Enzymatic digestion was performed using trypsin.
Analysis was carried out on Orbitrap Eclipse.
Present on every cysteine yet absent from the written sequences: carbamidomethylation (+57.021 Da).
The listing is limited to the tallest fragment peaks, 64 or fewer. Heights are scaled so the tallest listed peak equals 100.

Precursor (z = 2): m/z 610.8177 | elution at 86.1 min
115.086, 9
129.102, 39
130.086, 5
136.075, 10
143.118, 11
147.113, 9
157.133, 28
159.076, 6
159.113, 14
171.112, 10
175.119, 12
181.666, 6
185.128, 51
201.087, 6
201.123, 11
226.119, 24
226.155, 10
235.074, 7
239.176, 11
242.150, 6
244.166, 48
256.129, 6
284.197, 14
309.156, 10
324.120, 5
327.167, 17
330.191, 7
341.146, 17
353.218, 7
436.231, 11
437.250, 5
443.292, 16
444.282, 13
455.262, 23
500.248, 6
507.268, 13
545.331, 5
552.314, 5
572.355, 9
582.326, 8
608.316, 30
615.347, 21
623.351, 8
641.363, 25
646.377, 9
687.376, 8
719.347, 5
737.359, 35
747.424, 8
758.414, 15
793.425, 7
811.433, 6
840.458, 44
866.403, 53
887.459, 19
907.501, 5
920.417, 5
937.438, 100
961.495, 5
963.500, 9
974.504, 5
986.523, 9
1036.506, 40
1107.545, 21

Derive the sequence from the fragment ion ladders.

Since the precursor at m/z 610.8177 has charge 2+, its neutral mass is 1219.621 Da.

y series | from C-terminus | start H2O + H+ (19.018):
y1 175.119: +156.101 = R
y3 436.231: +261.112 = a gap, perhaps F + N
y4 507.268: +71.037 = A
y5 608.316: +101.048 = T
y6 737.359: +129.043 = E
y7 866.403: +129.044 = E
y8 937.438: +71.035 = A
y9 1036.506: +99.068 = V
y10 1107.545: +71.039 = A
From the last y ion to the whole peptide (MH+): 113.08 = L/I

b-ion series, N-terminus onward, starting at 1.007 (a proton):
b2 185.128: +184.121 = a gap, perhaps A + L/I
b3 284.197: +99.069 = V

These steps get as far as LAVAEETA(261.112 Da)R, leaving the gaps open. L is written for L/I.

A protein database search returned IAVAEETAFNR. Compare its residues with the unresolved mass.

261.112 Da is FN, whose residues add up to 261.111.
The whole peptide comes to 1219.620 Da, against 1219.621 measured.

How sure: secure, 99%
Annotated peaks:
143.118,internal-AV-CO
157.133,a2
171.112,internal-AV
175.119,y1
185.128,b2
201.087,internal-AE
242.150,internal-AVA
284.197,b3
436.231,y3
507.268,y4
608.316,y5
719.347,y6-H2O
737.359,y6
866.403,y7
920.417,y8-NH3
937.438,y8
1036.506,y9
1107.545,y10
Further peaks fit a co-eluting peptide: SVKPASAPQDTTTSTIPK, 3+, precursor 610.33. Ions: y1 147.113, y2 244.166, y5 545.331, b7 641.363, y6 646.377, y7 747.424, y9 963.500